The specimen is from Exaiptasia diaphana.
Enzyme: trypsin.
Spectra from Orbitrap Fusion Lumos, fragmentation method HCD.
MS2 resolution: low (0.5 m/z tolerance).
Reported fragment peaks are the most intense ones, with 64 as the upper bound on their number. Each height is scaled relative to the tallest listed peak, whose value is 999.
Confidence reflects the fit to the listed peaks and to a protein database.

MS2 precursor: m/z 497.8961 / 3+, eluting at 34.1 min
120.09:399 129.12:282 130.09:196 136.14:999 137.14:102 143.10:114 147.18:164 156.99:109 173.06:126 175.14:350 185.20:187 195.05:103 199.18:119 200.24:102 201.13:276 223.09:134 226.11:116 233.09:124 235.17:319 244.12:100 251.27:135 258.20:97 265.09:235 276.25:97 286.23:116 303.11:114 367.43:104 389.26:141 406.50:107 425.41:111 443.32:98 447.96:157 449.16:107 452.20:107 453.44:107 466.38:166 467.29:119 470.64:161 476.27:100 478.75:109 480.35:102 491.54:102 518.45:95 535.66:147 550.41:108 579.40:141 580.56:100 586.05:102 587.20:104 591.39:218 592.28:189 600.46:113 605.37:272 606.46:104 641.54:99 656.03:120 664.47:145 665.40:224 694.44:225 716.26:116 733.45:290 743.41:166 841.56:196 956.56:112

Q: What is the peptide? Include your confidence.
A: YEENDFDLYKR
Confidence: very strong, 99%

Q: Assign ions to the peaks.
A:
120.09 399 imm(F)
129.12 282 ?
130.09 196 ?
136.14 999 imm(Y)
137.14 102 ?
143.10 114 ?
147.18 164 ?
156.99 109 ?
173.06 126 ?
175.14 350 y1+
185.20 187 ?
195.05 103 ?
199.18 119 ?
200.24 102 ?
201.13 276 ?
223.09 134 ?
226.11 116 ?
233.09 124 ?
235.17 319 ?
244.12 100 ?
251.27 135 ?
258.20 97 ?
265.09 235 ?
276.25 97 ?
286.23 116 y2-NH3+
303.11 114 y2+
367.43 104 ?
389.26 141 ?
406.50 107 ?
425.41 111 ?
443.32 98 ?
447.96 157 ?
449.16 107 ?
452.20 107 ?
453.44 107 ?
466.38 166 y3+
467.29 119 ?
470.64 161 ?
476.27 100 ?
478.75 109 y7++
480.35 102 ?
491.54 102 ?
518.45 95 ?
535.66 147 ?
550.41 108 ?
579.40 141 y4+
580.56 100 ?
586.05 102 ?
587.20 104 ?
591.39 218 ?
592.28 189 ?
600.46 113 y9++
605.37 272 ?
606.46 104 ?
641.54 99 ?
656.03 120 ?
664.47 145 ?
665.40 224 ?
694.44 225 y5+
716.26 116 ?
733.45 290 ?
743.41 166 ?
841.56 196 y6+
956.56 112 y7+

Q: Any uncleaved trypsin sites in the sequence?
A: 1: after K10.